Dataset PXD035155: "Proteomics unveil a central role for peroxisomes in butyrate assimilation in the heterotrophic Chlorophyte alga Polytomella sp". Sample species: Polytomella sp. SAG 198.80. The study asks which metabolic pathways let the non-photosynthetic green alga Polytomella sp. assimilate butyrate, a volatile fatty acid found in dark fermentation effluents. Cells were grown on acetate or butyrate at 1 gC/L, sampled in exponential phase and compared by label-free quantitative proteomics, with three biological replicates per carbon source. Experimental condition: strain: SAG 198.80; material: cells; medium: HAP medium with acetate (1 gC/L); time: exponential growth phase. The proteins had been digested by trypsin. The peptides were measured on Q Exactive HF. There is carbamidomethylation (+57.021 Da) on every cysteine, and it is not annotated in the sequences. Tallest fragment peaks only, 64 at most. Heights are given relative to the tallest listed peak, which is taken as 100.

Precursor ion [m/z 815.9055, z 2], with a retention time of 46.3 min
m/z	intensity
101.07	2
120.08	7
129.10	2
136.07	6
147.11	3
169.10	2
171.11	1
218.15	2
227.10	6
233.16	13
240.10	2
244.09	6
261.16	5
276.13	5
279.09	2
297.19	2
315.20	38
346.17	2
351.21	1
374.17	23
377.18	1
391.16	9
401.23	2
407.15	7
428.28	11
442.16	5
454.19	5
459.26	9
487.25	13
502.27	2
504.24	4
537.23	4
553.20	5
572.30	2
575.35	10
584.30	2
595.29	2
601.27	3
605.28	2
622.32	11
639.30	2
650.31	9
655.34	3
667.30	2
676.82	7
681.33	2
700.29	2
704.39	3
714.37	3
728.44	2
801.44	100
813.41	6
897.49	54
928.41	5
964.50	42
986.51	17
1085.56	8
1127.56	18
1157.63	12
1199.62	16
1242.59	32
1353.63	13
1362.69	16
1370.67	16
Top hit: LFQDYYPEFLPAK (very strong, 99%)
Calculated mass: 1629.8079 Da
Error: -7.0 ppm
Cleavages seen: 11 of 12
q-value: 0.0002
From protein: CRAL-TRIO domain-containing protein (PPAR00522_LOCUS21386, A0A7S0VKZ0)
Neutral mass: 1629.796 Da
Stretches of unproven order: L1-F2
What each peak is:
101.07	2	Imm-Q
120.08	7	Imm-F
129.10	2	y1-H2O+
136.07	6	Imm-Y
147.11	3	y1+
169.10	2	int PA
171.11	1	unknown
218.15	2	y2+
227.10	6	int PE
233.16	13	a2+
240.10	2	unknown
244.09	6	int QD
261.16	5	b2+
276.13	5	int FQ
279.09	2	int DY
297.19	2	y3-H2O+
315.20	38	y3+
346.17	2	unknown
351.21	1	unknown
374.17	23	int PEF
377.18	1	unknown
391.16	9	int FQD
401.23	2	y7++
407.15	7	int QDY
428.28	11	y4+
442.16	5	int DYY
454.19	5	unknown
459.26	9	unknown
487.25	13	int PEFL
502.27	2	unknown
504.24	4	b4+
537.23	4	int YPEF
553.20	5	unknown
572.30	2	unknown
575.35	10	y5+
584.30	2	int PEFLP
595.29	2	unknown
601.27	3	unknown
605.28	2	unknown
622.32	11	unknown
639.30	2	unknown
650.31	9	unknown
655.34	3	int PEFLPA
667.30	2	b5+
676.82	7	y11-H2O++
681.33	2	unknown
700.29	2	unknown
704.39	3	y6+
714.37	3	unknown
728.44	2	unknown
801.44	100	y7+
813.41	6	unknown
897.49	54	unknown
928.41	5	unknown
964.50	42	y8+
986.51	17	unknown
1085.56	8	unknown
1127.56	18	y9+
1157.63	12	unknown
1199.62	16	unknown
1242.59	32	y10+
1353.63	13	y11-NH3+
1362.69	16	unknown
1370.67	16	y11+